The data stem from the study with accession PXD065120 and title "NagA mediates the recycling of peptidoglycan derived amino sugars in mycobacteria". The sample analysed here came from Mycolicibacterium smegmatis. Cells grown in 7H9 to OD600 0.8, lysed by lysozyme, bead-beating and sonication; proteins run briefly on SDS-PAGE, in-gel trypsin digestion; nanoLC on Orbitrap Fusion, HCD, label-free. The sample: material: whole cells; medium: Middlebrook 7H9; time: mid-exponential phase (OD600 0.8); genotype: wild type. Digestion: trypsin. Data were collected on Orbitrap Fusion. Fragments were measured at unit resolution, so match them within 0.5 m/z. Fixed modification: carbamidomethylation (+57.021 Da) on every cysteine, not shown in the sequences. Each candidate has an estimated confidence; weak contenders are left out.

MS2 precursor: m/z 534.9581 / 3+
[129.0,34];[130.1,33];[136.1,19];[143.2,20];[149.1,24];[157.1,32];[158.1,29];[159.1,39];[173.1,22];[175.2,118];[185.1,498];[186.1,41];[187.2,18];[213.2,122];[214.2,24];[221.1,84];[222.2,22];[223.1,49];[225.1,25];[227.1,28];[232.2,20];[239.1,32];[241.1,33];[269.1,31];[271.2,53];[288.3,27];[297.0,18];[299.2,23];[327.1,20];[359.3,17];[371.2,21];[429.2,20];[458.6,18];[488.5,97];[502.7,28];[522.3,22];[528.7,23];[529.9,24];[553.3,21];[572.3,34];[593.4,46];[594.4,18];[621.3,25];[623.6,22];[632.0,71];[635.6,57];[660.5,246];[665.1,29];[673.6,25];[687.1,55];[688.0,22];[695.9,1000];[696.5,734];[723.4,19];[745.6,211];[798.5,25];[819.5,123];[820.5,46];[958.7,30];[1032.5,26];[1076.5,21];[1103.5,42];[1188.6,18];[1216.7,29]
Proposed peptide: LVAGGTERPEAYALR
Assignment confidence: 99%
Modified residues: none; Molecular formula: C70H115N21O22; Monoisotopic mass: 1601.8526 Da; Precursor mass error: -0.1 ppm; Bonds covered: 11 of 14; Source protein: Exodeoxyribonuclease III Xth (MSMEI_1617, I7G647); Organism: Mycolicibacterium smegmatis; Measured neutral mass: 1601.852 Da
Peak identities:
[129.0,34] "?";[130.1,33] "?";[136.1,19] "immonium Y";[143.2,20] "?";[149.1,24] "?";[157.1,32] "?";[158.1,29] "?";[159.1,39] "?";[173.1,22] "?";[175.2,118] "y1";[185.1,498] "a2";[186.1,41] "?";[187.2,18] "?";[213.2,122] "b2";[214.2,24] "?";[221.1,84] "?";[222.2,22] "?";[223.1,49] "?";[225.1,25] "?";[227.1,28] "?";[232.2,20] "?";[239.1,32] "?";[241.1,33] "?";[269.1,31] "?";[271.2,53] "y2-NH3";[288.3,27] "y2";[297.0,18] "?";[299.2,23] "?";[327.1,20] "?";[359.3,17] "y3";[371.2,21] "?";[429.2,20] "?";[458.6,18] "?";[488.5,97] "y8^2+";[502.7,28] "?";[522.3,22] "y4";[528.7,23] "?";[529.9,24] "?";[553.3,21] "?";[572.3,34] "?";[593.4,46] "y5";[594.4,18] "y5 iso1";[621.3,25] "?";[623.6,22] "?";[632.0,71] "y11^2+";[635.6,57] "?";[660.5,246] "y12^2+";[665.1,29] "?";[673.6,25] "?";[687.1,55] "?";[688.0,22] "?";[695.9,1000] "y13^2+";[696.5,734] "?";[723.4,19] "?";[745.6,211] "y14^2+";[798.5,25] "?";[819.5,123] "y7";[820.5,46] "y7 iso1";[958.7,30] "?";[1032.5,26] "?";[1076.5,21] "?";[1103.5,42] "?";[1188.6,18] "?";[1216.7,29] "?"